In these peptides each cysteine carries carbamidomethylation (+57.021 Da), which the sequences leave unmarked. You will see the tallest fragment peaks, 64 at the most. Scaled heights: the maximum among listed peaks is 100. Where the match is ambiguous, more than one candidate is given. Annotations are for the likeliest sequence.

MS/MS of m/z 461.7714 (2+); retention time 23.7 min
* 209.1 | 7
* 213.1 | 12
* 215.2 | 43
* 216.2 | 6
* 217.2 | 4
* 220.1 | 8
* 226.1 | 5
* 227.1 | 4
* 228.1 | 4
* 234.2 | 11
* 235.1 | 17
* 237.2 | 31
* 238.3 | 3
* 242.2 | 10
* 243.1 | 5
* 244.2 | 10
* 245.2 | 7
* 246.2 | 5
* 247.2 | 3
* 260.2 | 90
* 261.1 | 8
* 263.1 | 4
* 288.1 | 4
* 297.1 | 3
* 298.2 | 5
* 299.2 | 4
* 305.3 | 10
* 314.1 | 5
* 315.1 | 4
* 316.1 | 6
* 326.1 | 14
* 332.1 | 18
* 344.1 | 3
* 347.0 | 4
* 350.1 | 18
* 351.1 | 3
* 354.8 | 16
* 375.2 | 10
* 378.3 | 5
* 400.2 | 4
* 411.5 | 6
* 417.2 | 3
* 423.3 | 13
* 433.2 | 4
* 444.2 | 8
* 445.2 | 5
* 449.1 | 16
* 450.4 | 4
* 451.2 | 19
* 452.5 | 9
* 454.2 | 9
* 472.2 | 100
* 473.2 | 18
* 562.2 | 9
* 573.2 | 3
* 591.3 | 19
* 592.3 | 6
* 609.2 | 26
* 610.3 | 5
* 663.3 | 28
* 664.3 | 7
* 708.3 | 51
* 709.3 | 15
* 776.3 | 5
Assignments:
260.2	y2
375.2	y3
472.2	y4
609.2	y5
305.3	y5 2+
708.3	y6
354.8	y6 2+
215.2	b2
314.1	b3
451.2	b4
663.3	b6
332.1	b6 2+
776.3	b7
242.2	y2-H2O
454.2	y4-H2O
591.3	y5-H2O
433.2	b4-H2O
473.2	y4 M+1
610.3	y5 M+1
664.3	b6 M+1
709.3	y6 M+1
Proposed sequence: TIVHPDLK
Probability correct: 99%
Could also be: none close
Theoretical neutral mass: 921.5284 Da; Intensity explained: 62%; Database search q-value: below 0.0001; From protein: Glutamate synthase [NADPH] large chain (gltA, P39812); Residues: 574-581; Species: Bacillus subtilis; Neutral mass: 921.528 Da; Order taken from the database: T1-I2

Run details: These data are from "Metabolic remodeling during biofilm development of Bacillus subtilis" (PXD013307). Species sampled: Bacillus subtilis subsp. subtilis NCIB 3610 = ATCC 6051 = DSM 10. Sample conditions: strain: NCIB 3610; material: pellicle biofilm cells; time: 32 h. Enzyme used for proteolysis: trypsin. Spectra were acquired by HCD fragmentation. Fragment masses are of low resolution, good to about 0.5 m/z.